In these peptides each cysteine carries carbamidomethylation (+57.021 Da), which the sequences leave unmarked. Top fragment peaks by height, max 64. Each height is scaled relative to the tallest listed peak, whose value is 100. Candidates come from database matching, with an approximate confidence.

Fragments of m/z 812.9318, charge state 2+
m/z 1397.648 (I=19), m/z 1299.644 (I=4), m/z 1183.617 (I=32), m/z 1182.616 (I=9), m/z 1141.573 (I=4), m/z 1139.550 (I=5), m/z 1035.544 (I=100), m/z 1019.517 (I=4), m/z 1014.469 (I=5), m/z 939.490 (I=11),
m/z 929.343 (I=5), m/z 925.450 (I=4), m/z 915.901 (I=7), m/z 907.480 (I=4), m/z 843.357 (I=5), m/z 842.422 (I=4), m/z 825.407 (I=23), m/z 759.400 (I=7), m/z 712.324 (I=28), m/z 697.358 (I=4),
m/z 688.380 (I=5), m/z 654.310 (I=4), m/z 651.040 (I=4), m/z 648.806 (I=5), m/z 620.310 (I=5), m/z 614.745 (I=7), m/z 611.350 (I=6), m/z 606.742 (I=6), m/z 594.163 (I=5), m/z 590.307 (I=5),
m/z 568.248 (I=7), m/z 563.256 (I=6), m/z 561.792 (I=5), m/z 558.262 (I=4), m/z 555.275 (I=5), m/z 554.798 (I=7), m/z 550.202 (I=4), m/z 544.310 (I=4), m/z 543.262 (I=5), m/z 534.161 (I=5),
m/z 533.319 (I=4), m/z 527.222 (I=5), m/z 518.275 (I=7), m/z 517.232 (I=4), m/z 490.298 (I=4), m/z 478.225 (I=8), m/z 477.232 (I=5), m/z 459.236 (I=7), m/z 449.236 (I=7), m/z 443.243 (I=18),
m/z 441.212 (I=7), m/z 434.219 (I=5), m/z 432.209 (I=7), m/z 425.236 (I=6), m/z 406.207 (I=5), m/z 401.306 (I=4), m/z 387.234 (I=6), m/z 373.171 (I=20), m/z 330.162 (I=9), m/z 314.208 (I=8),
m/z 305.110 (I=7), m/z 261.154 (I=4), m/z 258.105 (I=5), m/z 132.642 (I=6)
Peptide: LSLEFPIISFSSER
Probability: 0.90
Modifications: none | Molecular formula: C75H117N17O23 | Precursor mass error: -1.1 ppm | Matched intensity: 36% | Cleavages seen: 6 of 13 | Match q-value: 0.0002
Labelled peaks:
314.208: b3
330.162: internal SLE
425.236: b4-H2O
477.232: internal SLEF
478.225: y4
518.275: y9 2+
712.324: y6
825.407: y7
1035.544: y9
1182.616: y10

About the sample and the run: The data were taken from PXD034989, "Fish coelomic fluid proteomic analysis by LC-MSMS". Whole fluids stacked on NuPAGE gel and in-gel trypsin digested; HPLC fractions digested in solution. nanoLC on Aurora C18 column with 120 min (fluids) or 40 min (fractions) gradient, timsTOF Pro PASEF DDA. Proteins were cut into peptides with trypsin. The mass spectrometer was timsTOF Pro.